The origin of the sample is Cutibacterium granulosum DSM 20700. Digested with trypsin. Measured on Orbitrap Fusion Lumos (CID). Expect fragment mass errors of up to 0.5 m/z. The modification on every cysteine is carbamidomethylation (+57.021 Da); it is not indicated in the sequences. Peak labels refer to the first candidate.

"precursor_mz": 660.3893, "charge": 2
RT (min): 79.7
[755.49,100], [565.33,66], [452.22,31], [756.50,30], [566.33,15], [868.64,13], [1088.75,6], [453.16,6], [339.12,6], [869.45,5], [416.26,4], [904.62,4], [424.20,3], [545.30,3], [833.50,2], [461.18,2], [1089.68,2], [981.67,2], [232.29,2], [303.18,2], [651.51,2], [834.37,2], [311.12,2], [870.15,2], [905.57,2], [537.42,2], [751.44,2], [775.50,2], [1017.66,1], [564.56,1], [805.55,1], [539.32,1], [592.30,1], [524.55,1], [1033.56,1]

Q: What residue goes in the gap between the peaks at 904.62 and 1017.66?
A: gap=113.04; residue=leucine or isoleucine (L/I); residue mass=113.08

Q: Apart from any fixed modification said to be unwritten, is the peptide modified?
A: Yes. Modification entry: cyclisation to pyroglutamate on the N-terminus.

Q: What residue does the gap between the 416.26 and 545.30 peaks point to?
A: They sit 129.04 apart, and that matches glutamate (E) (residue mass 129.04).

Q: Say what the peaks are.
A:
* 303.18 = y3 +AGR
* 416.26 = y4 +L
* 545.30 = y5 +E
* 755.49 = y7 +PL
* 868.64 = y8 +L
* 339.12 = b3 +(pyro)-QNI
* 452.22 = b4 +L
* 565.33 = b5 +L
* 775.50 = b7 +PL
* 904.62 = b8 +E
* 1017.66 = b9 +L
* 1088.75 = b10 +A
* 424.20 = a4
* 453.16 = b4 isotope
* 566.33 = b5 isotope
* 756.50 = y7 isotope
* 869.45 = y8 isotope
* 905.57 = b8 isotope
* 1089.68 = b10 isotope

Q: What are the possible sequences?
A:
1. (pyro)-QNILLPLELAGR	near certain, 99%

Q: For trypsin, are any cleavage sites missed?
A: There are none.

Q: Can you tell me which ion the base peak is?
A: The peak at m/z 755.49 belongs to y7, i.e. the last 7 residues (PLELAGR), charge 1+.